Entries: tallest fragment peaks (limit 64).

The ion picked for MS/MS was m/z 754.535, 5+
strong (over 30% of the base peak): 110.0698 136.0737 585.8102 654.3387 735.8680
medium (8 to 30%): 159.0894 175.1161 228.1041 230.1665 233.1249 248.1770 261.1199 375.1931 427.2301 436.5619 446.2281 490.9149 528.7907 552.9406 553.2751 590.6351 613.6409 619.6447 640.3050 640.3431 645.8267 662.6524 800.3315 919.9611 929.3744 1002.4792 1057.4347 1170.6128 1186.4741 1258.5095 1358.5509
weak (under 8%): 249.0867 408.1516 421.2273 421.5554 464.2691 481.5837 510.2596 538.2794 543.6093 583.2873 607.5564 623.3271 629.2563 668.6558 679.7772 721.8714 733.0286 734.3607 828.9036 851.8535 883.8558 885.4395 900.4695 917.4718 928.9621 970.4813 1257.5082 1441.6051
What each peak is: 175.12 (y1 +R), 375.19 (y3 +AE), 446.23 (y4 +A), 583.29 (y5 +H), 640.31 (y6 +G), 800.33 (y7 +C(+57.02)), 929.37 (y8 +E), 1057.43 (y9 +Q), 1186.47 (y10 +E), 1257.51 (y11 +A), 629.26 (y11 2+), 1358.55 (y12 +T), 679.78 (y12 2+), 464.27 (b6 2+), 528.79 (b7 2+ +E), 1170.61 (b8 +N), 585.81 (b8 2+), 654.34 (b9 2+ +H), 436.56 (b9 3+), 735.87 (b10 2+ +Y), 490.91 (b10 3+), 828.90 (b11 2+ +W), 552.94 (b11 3+), 590.64 (b12 3+ +L), 928.96 (b13 2+ +S), 619.64 (b13 3+), 1002.48 (b14 2+ +M(+15.99)), 668.66 (b14 3+), 645.83 (b9-NH3 2+), 919.96 (b13-H2O 2+), 233.12 (int PY-CO), 249.09 (int M(+15.99)T), 261.12 (int PY), 408.15 (int M(+15.99)PY), 110.07 (immonium H), 136.07 (immonium Y), 159.09 (immonium W), 230.17 (cleaved tag), 553.28 (b11 3+ M+1), 1258.51 (y11 M+1)
Interpretation: (+229.16)-RLEVEAENHYWLSM(+15.99)PYM(+15.99)TAEQEC(+57.02)GHAAER
Assignment confidence: confident, 99%
Formula: C158[13C]4H243N44[15N]O53S3 | Explained intensity: 76% | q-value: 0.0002 | Source protein: Large ribosomal subunit protein mL63 (Mrpl57, Q9CQF8) | Taxon: Mus musculus | Observed mass: 3767.639 Da | Order taken from the database: R1-A6, P15-M17, A27-E28

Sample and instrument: Organism(s): Mus musculus. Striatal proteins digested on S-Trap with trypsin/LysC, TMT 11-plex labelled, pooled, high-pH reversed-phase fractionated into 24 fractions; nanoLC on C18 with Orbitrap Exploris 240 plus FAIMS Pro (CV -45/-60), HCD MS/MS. Recorded for this sample: run type: fraction series; material: striatum; mixed conditions: vehicle + L-dopa and sitagliptin + L-dopa; fraction: fraction 11. Digest: trypsin. Instrument: Orbitrap Exploris 240 (fragmentation by HCD).